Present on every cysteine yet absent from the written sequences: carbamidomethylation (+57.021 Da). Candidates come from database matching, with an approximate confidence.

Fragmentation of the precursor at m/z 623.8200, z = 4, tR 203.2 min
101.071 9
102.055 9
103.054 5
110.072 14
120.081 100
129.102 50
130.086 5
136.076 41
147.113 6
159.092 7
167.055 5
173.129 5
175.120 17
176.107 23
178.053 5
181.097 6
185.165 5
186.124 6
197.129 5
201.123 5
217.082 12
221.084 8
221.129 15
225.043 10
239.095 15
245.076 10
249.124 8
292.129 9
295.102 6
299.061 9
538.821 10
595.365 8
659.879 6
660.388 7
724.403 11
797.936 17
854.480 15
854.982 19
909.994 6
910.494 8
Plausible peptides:
* FTDEYQLFEELGKGAFSVVRR selected as M+1 [85%]
Modifications: none | Molecular formula: C114H171N29O34 | Calculated mass: 2490.2543 Da | Bonds covered: 8 of 20 | Protein match: Calcium/calmodulin-dependent protein kinase type II subunit delta (CAMK2D, Q13557) | Protein positions: 10-30 | Protein's organism: Homo sapiens | Observed mass: 2491.251 Da (M+1 peak)
Peak annotations: y1 (175.120) | y10++ (538.821) | y11++ (595.365) | y12++ (659.879) | y13++ (724.403) | y14++ (797.936) | y15++ (854.480) | b2 (249.124) | y16-NH3++ (909.994) | a2 (221.129) | internal GK (186.124) | internal TD (217.082) | internal DE (245.076) | internal YQ (292.129) | imm Q (101.071) | imm E (102.055) | imm F (120.081) | imm Y (136.076) | y15++ 13C (854.982) | y16-NH3++ 13C (910.494)

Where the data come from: The sample material stems from Homo sapiens. Sample conditions: material: peripheral blood mononuclear cells; treatment: inflammatory stimulation; extract: nuclear proteins; method: Q Exactive LC-MS/MS. The proteins were cleaved with trypsin. The method of fragmentation was HCD.